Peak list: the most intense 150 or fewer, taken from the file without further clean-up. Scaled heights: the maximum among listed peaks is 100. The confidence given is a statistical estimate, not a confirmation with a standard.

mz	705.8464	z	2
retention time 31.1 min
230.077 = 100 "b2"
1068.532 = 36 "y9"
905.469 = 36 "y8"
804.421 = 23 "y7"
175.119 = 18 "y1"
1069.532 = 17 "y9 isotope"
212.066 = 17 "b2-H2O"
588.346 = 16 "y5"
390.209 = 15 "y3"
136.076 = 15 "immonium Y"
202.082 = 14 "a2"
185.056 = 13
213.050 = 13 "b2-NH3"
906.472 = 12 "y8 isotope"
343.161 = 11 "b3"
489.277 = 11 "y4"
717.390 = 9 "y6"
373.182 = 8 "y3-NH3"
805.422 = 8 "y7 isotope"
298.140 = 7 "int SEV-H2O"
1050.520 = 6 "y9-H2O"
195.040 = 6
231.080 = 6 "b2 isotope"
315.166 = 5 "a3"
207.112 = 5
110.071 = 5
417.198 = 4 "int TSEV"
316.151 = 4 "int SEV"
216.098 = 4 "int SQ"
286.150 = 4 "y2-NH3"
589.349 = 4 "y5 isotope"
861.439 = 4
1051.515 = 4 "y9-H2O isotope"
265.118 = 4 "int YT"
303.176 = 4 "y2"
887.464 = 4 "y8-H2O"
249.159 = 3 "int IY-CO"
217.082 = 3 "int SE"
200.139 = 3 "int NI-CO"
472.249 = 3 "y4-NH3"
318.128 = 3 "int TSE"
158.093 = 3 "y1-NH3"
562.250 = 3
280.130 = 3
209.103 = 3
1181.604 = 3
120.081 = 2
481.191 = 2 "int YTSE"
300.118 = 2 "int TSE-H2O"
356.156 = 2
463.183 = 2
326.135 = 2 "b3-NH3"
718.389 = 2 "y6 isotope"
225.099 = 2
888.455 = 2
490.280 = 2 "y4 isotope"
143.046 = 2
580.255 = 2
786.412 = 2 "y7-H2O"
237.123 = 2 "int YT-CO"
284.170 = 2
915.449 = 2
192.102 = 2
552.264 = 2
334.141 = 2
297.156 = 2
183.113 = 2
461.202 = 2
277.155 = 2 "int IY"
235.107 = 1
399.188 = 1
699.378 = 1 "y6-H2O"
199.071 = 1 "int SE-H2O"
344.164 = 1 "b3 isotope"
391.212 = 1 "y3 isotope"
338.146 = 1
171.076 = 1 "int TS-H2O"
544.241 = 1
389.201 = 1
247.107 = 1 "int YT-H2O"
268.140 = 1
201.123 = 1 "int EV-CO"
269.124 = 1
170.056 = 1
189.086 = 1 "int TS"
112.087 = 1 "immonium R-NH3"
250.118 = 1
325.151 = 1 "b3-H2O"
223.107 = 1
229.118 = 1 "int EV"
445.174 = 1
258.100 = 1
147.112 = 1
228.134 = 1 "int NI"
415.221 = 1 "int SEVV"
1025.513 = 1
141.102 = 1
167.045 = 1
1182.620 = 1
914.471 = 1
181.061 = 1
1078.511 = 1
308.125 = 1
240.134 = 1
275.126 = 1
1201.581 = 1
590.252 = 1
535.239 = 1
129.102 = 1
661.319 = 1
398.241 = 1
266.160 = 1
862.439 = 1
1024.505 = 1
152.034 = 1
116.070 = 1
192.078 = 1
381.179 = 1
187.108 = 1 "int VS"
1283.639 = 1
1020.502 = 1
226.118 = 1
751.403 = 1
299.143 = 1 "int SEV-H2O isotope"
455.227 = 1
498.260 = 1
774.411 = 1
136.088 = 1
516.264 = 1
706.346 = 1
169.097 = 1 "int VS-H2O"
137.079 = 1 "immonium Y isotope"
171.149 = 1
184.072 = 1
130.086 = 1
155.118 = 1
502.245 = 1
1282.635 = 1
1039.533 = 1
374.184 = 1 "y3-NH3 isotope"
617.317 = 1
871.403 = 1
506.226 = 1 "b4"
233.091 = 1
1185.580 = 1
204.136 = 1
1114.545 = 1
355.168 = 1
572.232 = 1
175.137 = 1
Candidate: DNIYTSEVVSQR
Confidence: confident, 99%
Runners-up: none close
Modifications: none; Elemental formula: C59H95N17O23; Explained intensity: 79%; Cleavages seen: 10 of 11; Measured neutral mass: 1409.678 Da; Residues the ladder does not order: D1-N2

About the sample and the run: Sample details: run type: standard. These are HCD spectra. The peptides are synthetic standards.